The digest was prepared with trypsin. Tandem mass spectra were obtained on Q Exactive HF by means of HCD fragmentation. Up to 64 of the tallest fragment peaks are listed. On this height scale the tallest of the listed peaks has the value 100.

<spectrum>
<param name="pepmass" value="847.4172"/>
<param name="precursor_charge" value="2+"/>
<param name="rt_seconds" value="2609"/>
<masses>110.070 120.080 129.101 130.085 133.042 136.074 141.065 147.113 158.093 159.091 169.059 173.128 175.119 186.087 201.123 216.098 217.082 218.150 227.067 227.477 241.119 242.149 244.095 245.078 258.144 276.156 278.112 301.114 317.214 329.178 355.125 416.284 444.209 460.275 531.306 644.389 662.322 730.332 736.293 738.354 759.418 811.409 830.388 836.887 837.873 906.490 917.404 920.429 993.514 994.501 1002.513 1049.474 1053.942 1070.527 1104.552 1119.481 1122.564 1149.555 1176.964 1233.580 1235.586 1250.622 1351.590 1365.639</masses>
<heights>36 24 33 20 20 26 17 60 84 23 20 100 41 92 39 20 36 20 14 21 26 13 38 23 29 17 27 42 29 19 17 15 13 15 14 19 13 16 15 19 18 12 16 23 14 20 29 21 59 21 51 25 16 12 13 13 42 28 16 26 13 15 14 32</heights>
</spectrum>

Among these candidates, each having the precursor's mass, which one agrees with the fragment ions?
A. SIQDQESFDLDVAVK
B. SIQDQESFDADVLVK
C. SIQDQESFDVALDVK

A, SIQDQESFDLDVAVK.

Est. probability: 0.99
Assignments:
ion	m/z
a2	173.13
y1	147.11
y9	993.51
y10	1122.56
b2	201.12
y1-H2O	129.10
y12	1365.64
y3	317.21
b8-H2O	917.40
y11-NH3	1233.58
imm F	120.08
y8	906.49
y1-NH3	130.09
b3	329.18
y6	644.39
y13-H2O^2+	738.35
y7	759.42
y11	1250.62
y4	416.28
y5	531.31
y10-H2O	1104.55
b4	444.21